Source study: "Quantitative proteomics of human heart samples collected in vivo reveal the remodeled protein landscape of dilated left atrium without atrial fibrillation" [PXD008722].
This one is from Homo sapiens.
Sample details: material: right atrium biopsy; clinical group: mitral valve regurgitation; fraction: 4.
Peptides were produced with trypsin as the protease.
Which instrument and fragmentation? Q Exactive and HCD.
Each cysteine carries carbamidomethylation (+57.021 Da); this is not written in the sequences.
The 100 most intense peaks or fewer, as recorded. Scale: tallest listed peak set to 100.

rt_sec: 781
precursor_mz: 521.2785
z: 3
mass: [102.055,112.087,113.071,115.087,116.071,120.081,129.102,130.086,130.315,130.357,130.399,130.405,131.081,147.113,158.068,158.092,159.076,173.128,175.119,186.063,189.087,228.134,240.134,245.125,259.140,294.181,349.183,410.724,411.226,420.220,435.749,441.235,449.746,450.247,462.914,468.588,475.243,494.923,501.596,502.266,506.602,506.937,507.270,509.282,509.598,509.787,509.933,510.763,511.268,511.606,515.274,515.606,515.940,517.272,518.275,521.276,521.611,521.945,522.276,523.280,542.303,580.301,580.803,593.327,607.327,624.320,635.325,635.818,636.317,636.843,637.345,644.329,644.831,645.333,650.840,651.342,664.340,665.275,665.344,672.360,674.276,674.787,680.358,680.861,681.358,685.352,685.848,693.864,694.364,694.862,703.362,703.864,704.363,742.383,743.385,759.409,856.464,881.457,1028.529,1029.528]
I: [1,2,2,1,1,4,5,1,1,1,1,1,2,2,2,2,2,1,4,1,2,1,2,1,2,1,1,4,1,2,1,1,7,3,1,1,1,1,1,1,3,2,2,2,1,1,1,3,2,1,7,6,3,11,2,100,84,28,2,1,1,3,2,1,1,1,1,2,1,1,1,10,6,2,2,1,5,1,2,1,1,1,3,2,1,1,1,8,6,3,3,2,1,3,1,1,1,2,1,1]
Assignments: 175.119 [y(1) +R] | 349.183 [y(3) +SS] | 420.220 [y(4) +A] | 517.272 [y(5) +P] | 259.140 [y(5) 2+] | 664.340 [y(6) +F] | 410.724 [y(7) 2+ +R] | 475.243 [y(8) 2+ +E] | 510.763 [y(9) 2+ +A] | 468.588 [y(12) 3+ +VQR] | 502.266 [y(13) 3+ +T] | 159.076 [b(2) +GT] | 542.303 [b(5) +VQR] | 742.383 [b(7) +AE] | 449.746 [b(8) 2+ +R] | 607.327 [b(11) 2+ +FPA] | 650.840 [b(12) 2+ +S] | 158.092 [y(1)-NH3] | 245.125 [y(2)-NH3] | 580.301 [y(10)-NH3 2+] | 644.329 [y(11)-NH3 2+] | 693.864 [y(12)-NH3 2+] | 240.134 [b(3)-H2O] | 881.457 [b(8)-NH3] | 441.235 [b(8)-NH3 2+] | 1028.529 [b(9)-NH3] | 685.352 [b(13)-H2O 2+] | 131.081 [a(2)] | 515.274 [prec-H2O 3+] | 521.276 [prec 3+] | 228.134 [int VQ] | 102.055 [imm. E] | 112.087 [imm. R-NH3] | 120.081 [imm. F] | 411.226 [y(7) 2+ M+1] | 450.247 [b(8) 2+ M+1] | 511.268 [y(9) 2+ M+1] | 515.606 [prec-H2O 3+ M+1] | 515.940 [prec-H2O 3+ M+2] | 518.275 [y(5) M+1] | 521.611 [prec 3+ M+1] | 521.945 [prec 3+ M+2] | 522.276 [prec 3+ M+3] | 580.803 [y(10)-NH3 2+ M+1] | 644.831 [y(11)-NH3 2+ M+1] | 645.333 [y(11)-NH3 2+ M+2] | 651.342 [b(12) 2+ M+1] | 665.344 [y(6) M+1] | 685.848 [b(13)-H2O 2+ M+1] | 694.364 [y(12)-NH3 2+ M+1] | 694.862 [y(12)-NH3 2+ M+2] | 743.385 [b(7) M+1] | 1029.528 [b(9)-NH3 M+1]
What it could be:
1. GTVQRAERFPASSR - 99%
Mods: none; Formula: C65H108N24O21; Calculated mass: 1560.8121 Da; Mass error: +1.0 ppm; Share of listed intensity explained: 84%; Bonds covered: 11 of 13; Species: Homo sapiens; Stretches of unproven order: V3-R5